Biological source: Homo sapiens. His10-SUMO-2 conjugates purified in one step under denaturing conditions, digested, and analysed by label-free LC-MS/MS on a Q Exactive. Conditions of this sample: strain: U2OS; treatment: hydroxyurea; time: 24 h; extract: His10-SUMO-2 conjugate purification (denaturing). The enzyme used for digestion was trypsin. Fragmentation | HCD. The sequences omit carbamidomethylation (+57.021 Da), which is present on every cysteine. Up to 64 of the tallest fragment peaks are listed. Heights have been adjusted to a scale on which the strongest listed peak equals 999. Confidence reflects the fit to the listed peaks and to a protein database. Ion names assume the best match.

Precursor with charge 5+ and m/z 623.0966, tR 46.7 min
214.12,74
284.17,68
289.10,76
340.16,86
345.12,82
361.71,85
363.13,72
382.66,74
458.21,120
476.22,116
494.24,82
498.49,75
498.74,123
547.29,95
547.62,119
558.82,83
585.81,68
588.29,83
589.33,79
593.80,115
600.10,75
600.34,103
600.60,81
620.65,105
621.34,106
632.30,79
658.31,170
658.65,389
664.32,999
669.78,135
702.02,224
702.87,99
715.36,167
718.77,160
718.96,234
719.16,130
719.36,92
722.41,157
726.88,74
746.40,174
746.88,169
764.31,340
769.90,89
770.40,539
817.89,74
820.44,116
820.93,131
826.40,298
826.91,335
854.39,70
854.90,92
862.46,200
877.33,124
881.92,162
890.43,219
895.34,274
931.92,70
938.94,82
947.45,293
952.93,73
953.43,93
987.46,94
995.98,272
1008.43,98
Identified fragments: 284.17 -> y2 +HK, 585.81 -> y9(2+), 621.34 -> y10(2+) +A, 702.87 -> y11(2+) +Y, 826.40 -> y13(2+) +CS, 890.43 -> y14(2+) +Q, 947.45 -> y15(2+) +N, 995.98 -> y16(2+) +P, 664.32 -> y16(3+), 702.02 -> y17(3+) +L, 363.13 -> b3 +TCT, 476.22 -> b4 +I, 764.31 -> b6 +CQ, 895.34 -> b7 +M, 1008.43 -> b8 +L, 817.89 -> y13-17(2+), 881.92 -> y14-17(2+), 938.94 -> y15-17(2+), 987.46 -> y16-17(2+), 345.12 -> b3-18, 458.21 -> b4-18, 877.33 -> b7-18, 289.10 -> internal CQ, 340.16 -> internal PNQ
Peptide: TCTICQMLLPNQCSYASHQRIHQHK
Posterior probability: 0.99
Modifications: only the fixed ones
Chemical formula: C129H207N43O39S4
Calculated mass: 3110.4419 Da
Error: +1.5 ppm
Protein match: Zinc finger protein 532 (ZNF532, Q9HCE3)
Residues: 784-808
Species: Homo sapiens
Residues whose order the peaks leave open: T1-T3, C5-Q6, C13-S14, S17-Q23, H24-K25